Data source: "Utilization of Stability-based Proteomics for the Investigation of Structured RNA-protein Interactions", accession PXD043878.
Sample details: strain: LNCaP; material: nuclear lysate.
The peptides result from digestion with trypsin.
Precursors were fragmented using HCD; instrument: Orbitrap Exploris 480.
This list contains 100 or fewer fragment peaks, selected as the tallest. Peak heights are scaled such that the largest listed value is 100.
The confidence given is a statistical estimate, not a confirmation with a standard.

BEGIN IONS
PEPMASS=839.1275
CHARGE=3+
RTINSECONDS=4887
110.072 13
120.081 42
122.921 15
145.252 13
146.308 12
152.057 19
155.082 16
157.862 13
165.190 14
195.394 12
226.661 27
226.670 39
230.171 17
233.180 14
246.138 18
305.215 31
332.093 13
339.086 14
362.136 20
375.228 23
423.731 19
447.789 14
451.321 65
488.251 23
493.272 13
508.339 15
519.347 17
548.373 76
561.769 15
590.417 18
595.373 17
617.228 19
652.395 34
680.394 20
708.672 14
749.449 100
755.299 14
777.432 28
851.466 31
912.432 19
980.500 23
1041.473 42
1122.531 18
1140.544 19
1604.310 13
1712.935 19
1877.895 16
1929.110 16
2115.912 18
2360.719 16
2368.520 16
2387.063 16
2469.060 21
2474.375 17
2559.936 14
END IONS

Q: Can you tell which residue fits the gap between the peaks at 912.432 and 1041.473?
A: The gap amounts to 129.041; the matching residue is glutamate (E) at residue mass 129.043.

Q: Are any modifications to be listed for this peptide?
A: Yes. Mods: a TMTpro tag on the N-terminus, dioxidation on C5 and a TMTpro tag on K18.

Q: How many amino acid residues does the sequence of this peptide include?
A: It contains 18 residues.

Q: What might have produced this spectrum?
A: [TMTpro]-TIEEC[Dioxidation]EVILMVGLPGSGK[TMTpro] (90%)

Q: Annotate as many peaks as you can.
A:
749.449	y5
451.321	y1
1041.473	b6
652.395	y4
305.215	intact tag
777.432	b4
375.228	y5²⁺
912.432	b5
1140.544	b7
1122.531	b7-H2O
519.347	b2
595.373	y3
508.339	y2

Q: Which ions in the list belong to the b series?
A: b2, b4, b5, b6 and b7.

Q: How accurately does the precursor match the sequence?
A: A theoretical m/z of 839.1263 puts the error at +1.4 ppm.

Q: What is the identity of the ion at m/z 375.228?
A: At m/z 375.228: y5²⁺, corresponding to the last 5 residues (PGSGK), charge 2+.

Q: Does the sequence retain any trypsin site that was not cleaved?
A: None present.